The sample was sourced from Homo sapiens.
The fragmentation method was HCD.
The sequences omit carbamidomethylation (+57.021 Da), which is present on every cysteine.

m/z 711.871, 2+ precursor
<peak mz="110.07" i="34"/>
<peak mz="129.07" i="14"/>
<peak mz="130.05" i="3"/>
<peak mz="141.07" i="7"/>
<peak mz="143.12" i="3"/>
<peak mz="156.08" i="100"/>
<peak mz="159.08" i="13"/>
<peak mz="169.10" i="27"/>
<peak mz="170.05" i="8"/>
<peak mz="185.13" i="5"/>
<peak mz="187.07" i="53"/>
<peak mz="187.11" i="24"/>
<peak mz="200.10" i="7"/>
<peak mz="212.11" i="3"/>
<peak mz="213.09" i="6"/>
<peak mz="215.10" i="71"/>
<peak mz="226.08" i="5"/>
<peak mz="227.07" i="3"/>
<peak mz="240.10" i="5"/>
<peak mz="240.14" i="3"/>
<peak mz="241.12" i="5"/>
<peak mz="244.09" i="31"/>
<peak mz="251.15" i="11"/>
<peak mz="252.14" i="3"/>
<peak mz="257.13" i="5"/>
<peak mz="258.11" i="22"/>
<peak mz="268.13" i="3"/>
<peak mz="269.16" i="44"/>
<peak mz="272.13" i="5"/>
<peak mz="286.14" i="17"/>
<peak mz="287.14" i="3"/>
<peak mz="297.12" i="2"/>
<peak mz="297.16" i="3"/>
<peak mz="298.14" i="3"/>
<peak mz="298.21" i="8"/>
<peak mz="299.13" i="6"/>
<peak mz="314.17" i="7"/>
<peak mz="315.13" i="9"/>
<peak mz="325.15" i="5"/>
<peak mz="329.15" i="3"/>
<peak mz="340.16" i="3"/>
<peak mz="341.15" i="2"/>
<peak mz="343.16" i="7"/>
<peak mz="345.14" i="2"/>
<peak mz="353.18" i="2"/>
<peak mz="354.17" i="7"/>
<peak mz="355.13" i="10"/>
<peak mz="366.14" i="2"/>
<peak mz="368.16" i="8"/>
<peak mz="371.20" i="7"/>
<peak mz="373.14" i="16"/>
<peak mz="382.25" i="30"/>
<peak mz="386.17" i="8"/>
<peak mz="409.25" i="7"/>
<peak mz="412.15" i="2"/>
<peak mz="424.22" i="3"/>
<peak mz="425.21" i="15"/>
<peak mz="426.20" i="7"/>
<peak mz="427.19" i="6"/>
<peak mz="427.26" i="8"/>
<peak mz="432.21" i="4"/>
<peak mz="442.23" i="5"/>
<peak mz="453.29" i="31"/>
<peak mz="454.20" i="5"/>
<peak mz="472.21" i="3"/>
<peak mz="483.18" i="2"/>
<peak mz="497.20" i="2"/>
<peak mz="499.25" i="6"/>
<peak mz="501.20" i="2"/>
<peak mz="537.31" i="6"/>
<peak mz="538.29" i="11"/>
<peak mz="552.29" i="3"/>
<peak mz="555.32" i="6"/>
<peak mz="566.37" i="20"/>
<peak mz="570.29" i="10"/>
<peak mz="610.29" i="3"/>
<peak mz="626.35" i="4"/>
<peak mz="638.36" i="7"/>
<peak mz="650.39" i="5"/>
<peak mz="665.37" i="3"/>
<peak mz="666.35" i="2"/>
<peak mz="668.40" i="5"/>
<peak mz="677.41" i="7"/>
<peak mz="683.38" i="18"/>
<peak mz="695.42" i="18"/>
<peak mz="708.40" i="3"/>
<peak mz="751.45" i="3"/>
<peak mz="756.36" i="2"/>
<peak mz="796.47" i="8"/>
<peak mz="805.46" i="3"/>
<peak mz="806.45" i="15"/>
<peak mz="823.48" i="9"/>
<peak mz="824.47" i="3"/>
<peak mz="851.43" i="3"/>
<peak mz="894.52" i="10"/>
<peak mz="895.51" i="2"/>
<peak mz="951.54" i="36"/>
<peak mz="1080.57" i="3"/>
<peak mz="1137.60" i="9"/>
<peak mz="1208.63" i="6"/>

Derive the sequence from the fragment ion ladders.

The neutral mass calculated from the precursor m/z 711.871 and charge 2+ is 1421.727 Da.

Here is the y series, read from the C-terminus and starting from water plus a proton (19.018):
y1 156.08: +137.06 = H
y2 269.16: +113.08 = L/I
y3 382.25: +113.09 = L/I
y4 453.29: +71.04 = A
y5 566.37: +113.08 = L/I
y6 695.42: +129.05 = E
y7 823.48: +128.06 = Q
y8 894.52: +71.04 = A
y9 951.54: +57.02 = G
y10 1080.57: +129.03 = E
y11 1137.60: +57.03 = G
y12 1208.63: +71.03 = A
From the last y ion up to MH+: 214.10 = a gap, perhaps D + V

b series from the N-terminal end, starting value H+ (1.007):
b2 215.10: +214.09 = a gap, perhaps D + V
b3 286.14: +71.04 = A
b4 343.16: +57.02 = G
b5 472.21: +129.05 = E

Putting the steps together: <214.09>AGEGAQELALLH. This is not a full sequence. Leu and Ile weigh the same, so both are written L.

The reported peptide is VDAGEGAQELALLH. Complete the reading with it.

214.09: VD, 214.095 by calculation
Calculated mass 1421.715 Da; observed 1421.727 Da.

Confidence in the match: almost certain
Identified fragments: 110.07 imm. H; 129.07 int(AG); 156.08 y1; 159.08 int(DA-28); 185.13 int(LA); 187.07 int(DA); 187.11 a2; 200.10 int(AQ); 215.10 b2; 240.10 int(QE-18); 244.09 int(DAG); 251.15 y2-18; 257.13 int(GAQ); 258.11 int(QE); 268.13 b3-18; 269.16 y2; 286.14 b3; 298.21 int(LAL); 314.17 int(ELA); 315.13 int(AGEG); 325.15 b4-18; 329.15 int(AQE); 343.16 b4; 353.18 int(QEL-18); 371.20 int(QEL); 373.14 int(DAGE); 382.25 y3; 386.17 int(EGAQ); 427.26 int(ELAL); 442.23 int(AQEL); 453.29 y4; 454.20 b5-18; 472.21 b5; 566.37 y5; 677.41 y6-18; 695.42 y6; 805.46 y7-18; 806.45 y7-17; 823.48 y7; 894.52 y8; 951.54 y9; 1080.57 y10; 1137.60 y11; 1208.63 y12